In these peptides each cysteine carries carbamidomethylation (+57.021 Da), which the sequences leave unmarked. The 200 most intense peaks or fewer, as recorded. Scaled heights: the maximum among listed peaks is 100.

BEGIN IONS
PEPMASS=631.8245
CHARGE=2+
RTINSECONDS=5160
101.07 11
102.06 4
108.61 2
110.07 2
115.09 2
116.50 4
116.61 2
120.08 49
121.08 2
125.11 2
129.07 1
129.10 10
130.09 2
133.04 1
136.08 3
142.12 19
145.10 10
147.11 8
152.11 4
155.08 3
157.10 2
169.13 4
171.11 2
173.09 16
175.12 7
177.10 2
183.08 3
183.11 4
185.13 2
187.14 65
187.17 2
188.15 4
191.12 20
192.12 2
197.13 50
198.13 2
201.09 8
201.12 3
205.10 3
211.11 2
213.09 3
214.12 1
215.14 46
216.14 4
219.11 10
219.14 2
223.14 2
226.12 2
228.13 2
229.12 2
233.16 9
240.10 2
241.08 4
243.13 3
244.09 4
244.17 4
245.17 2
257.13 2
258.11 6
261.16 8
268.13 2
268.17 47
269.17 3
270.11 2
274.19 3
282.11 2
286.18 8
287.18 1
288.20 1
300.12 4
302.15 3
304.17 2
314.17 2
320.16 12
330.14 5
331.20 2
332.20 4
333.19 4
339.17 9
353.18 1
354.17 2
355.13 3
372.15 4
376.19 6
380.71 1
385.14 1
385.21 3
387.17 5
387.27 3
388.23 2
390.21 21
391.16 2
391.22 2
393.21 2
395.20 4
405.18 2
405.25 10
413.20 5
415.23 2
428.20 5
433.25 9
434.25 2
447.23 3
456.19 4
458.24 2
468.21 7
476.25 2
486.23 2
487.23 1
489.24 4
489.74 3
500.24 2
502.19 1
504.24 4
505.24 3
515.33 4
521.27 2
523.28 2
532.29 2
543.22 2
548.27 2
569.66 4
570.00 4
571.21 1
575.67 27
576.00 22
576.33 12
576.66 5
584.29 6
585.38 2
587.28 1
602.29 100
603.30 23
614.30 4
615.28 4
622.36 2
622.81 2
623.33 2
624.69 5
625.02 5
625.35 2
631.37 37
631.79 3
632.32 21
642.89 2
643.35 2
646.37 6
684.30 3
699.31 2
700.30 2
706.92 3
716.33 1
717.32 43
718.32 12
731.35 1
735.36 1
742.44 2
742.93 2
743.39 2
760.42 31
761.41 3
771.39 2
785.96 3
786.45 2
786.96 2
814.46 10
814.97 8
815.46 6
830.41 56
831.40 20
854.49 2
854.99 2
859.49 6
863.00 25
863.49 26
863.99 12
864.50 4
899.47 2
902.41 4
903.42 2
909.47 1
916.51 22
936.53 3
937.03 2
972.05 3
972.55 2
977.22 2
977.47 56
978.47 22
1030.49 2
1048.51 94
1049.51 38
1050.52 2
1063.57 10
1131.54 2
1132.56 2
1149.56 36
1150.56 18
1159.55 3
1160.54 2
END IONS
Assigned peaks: 602.29 -> y5, 1048.51 -> y9, 187.14 -> a2, 977.47 -> y8, 830.41 -> y7, 197.13 -> b2-18, 120.08 -> Imm-F, 268.17 -> b3-18, 215.14 -> b2, 717.32 -> y6, 1049.51 -> y9+i, 1149.56 -> y10, 603.30 -> y5+i, 978.47 -> y8+i, 390.21 -> y3, 831.40 -> y7+i, 191.12 -> int AF-28, 1150.56 -> y10+i, 173.09 -> int TA, 320.16 -> int TAF, 718.32 -> y6+i, 219.11 -> int AF, 129.10 -> y1-18, 405.25 -> a4, 145.10 -> int TA-28, 233.16 -> int FL-28, 433.25 -> b4, 286.18 -> b3, 261.16 -> int FL, 147.11 -> y1, 376.19 -> int FLD, 584.29 -> y5-18, 489.24 -> y8^2, 333.19 -> y2, 456.19 -> int PDGW, 188.15 -> a2+i, 216.14 -> b2+i, 213.09 -> int DP, 447.23 -> int AFLD, 269.17 -> b3-18+i, 155.08 -> int TA-18, 201.12 -> int LD-28, 302.15 -> int TAF-18, 270.11 -> int PDG, 130.09 -> y1-17, 1131.54 -> y10-18, 699.31 -> y6-18, 622.81 -> parent-18^2, 415.23 -> b4-18, 1050.52 -> y9+2i, 391.22 -> y3+i, 229.12 -> int LD, 700.30 -> y6-17, 198.13 -> b2-18+i, 192.12 -> int AF-28+i, 434.25 -> b4+i, 643.35 -> b6-18, 1030.49 -> y9-18, 121.08 -> Imm-F+i, 487.23 -> y4-18, 287.18 -> b3+i
Candidate: ITAFLDPDGWK, 99%
Modifications: none; Molecular formula: C60H87N13O17; Calculated mass: 1261.6343 Da; Explained intensity: 61%; Backbone bonds with an ion: 9 of 10; Observed mass: 1261.634 Da; Order taken from the database: P7-D8
Apparently also in the isolation window: EAFGVNMQIVR [z=2] - 175.12 -> y1, 201.09 -> b2, 274.19 -> y2, 387.27 -> y3, 504.24 -> b5, 515.33 -> y4, 646.37 -> y5, 760.42 -> y6, 916.51 -> y8, 1063.57 -> y9

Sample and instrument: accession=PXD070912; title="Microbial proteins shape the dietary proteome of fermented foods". The sample: material: tempeh; extract: SDS lysate, S-Trap tryptic peptides. Proteolytic enzyme: trypsin. Note that the data were acquired on Orbitrap Exploris 480 with HCD fragmentation.